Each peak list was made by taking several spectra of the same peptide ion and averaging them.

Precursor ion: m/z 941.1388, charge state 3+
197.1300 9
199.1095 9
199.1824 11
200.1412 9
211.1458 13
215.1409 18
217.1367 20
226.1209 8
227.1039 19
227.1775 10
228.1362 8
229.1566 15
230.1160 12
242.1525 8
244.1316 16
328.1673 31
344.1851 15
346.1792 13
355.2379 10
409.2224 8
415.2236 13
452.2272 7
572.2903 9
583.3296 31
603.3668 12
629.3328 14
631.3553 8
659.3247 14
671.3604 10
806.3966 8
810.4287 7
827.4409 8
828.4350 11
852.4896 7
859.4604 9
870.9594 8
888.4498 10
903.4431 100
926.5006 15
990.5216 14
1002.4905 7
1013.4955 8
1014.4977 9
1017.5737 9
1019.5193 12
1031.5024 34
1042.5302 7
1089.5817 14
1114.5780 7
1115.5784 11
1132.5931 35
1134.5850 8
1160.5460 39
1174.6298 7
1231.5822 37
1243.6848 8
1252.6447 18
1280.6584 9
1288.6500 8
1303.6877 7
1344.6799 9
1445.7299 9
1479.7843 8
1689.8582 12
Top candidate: ILQMNASFNLPFTLAEQPFSYSFR
Probability correct: 0.99
Calculated mass: 2820.3945 Da
Residues the ladder does not order: M4-A6, S7-N9, P11-F12, S22-R24
Fragment ions:
409.2224 y3 +SFR
572.2903 y4 +Y
659.3247 y5 +S
806.3966 y6 +F
903.4431 y7 +P
452.2272 y7^2+
1031.5024 y8 +Q
1160.5460 y9 +E
1231.5822 y10 +A
1344.6799 y11 +L
1445.7299 y12 +T
1689.8582 y14 +PF
227.1775 b2 +IL
355.2379 b3 +Q
671.3604 b6 +MNA
1019.5193 b9 +SFN
1132.5931 b10 +L
1013.4955 y8-18
1014.4977 y8-17
888.4498 b8-17
1002.4905 b9-17
1114.5780 b10-18
1115.5784 b10-17
199.1824 a2
197.1300 int(TL-18)
200.1412 int(NL-28)
211.1458 int(LP)
215.1409 int(TL)
226.1209 int(QP)
228.1362 int(NL)
242.1525 int(LQ)
328.1673 int(PFT-18)
346.1792 int(PFT)
415.2236 int(TLAE)

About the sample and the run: Species: Escherichia coli. Which fragmentation method? HCD.